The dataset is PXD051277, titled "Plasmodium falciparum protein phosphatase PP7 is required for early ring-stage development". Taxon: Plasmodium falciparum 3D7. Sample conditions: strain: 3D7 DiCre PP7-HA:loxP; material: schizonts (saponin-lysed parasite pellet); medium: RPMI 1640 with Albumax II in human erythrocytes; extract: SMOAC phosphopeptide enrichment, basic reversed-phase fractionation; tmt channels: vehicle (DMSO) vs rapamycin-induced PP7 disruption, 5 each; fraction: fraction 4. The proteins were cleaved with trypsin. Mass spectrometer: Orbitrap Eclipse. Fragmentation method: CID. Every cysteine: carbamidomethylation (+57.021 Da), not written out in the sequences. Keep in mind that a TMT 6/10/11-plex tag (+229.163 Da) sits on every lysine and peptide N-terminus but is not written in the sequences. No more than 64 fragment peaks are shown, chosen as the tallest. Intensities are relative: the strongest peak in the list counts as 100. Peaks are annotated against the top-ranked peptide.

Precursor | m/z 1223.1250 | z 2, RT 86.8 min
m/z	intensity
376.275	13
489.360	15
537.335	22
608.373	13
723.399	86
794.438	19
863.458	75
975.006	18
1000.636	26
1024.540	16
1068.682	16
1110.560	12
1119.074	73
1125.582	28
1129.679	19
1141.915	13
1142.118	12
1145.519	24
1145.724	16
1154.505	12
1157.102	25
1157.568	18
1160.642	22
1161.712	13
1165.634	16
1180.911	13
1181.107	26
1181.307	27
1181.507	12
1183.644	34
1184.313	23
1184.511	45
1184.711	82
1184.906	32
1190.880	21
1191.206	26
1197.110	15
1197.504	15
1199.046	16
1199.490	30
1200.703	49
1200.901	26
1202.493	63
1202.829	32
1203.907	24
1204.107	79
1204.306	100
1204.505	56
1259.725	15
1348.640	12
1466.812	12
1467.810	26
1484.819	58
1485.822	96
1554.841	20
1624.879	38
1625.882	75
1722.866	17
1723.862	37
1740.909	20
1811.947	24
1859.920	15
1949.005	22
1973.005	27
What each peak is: {"y1 +K": 376.275, "y2 +L": 489.360, "y7": 1000.636, "y8 +E": 1129.679, "y11 +PEE": 1484.819, "y13 +AS[+79.9663]": 1722.866, "b3 +AVH": 537.335, "b4 +A": 608.373, "b5 +D": 723.399, "b6 +A": 794.438, "y11-H2O": 1466.812, "y13-H3PO4": 1624.879, "b7-H3PO4": 863.458, "y11 iso1": 1485.822, "y13-H3PO4 iso1": 1625.882}
Call: AVHADAS[+79.9663]PEEEGNLNILK
Chance of being right: 99%
Modified residues: phosphorylation on S7
Mass error: +0.0 ppm
Share of listed intensity explained: 29%
Organism: Plasmodium falciparum
Residues the ladder does not order: A1-H3, P8-E10, G12-I16